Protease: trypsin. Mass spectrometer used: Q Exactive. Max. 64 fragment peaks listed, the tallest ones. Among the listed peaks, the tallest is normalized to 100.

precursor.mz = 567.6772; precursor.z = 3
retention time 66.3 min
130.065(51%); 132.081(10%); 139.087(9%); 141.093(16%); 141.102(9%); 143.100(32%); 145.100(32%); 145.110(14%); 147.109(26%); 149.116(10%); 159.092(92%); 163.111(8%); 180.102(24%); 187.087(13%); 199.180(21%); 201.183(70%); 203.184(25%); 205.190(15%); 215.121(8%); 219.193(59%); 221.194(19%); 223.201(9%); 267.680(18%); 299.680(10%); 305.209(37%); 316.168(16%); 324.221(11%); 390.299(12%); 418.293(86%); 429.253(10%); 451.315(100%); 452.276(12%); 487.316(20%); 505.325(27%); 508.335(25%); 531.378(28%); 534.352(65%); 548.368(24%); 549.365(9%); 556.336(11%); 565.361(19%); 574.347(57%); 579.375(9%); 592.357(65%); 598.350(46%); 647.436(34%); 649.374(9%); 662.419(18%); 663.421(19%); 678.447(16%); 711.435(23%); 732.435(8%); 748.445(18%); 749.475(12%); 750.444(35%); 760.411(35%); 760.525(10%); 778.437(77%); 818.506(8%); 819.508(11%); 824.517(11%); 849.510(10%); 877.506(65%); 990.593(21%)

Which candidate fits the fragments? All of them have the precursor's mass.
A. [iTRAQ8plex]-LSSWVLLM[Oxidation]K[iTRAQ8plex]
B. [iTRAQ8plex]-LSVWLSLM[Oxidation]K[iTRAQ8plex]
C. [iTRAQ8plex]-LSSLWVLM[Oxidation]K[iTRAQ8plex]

A; [iTRAQ8plex]-LSSWVLLM[Oxidation]K[iTRAQ8plex].

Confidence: 99%
Ions assigned:
451.315,y(1)
598.350,y(2)
299.680,y(2) 2+
711.435,y(3)
824.517,y(4)
418.293,b(1)
505.325,b(2)
592.357,b(3)
778.437,b(4)
877.506,b(5)
990.593,b(6)
534.352,y(2)-CH4SO
267.680,y(2)-CH4SO 2+
647.436,y(3)-CH4SO
487.316,b(2)-H2O
574.347,b(3)-H2O
390.299,a(1)
750.444,a(4)
849.510,a(5)
159.092,imm(W)
305.209,intact tag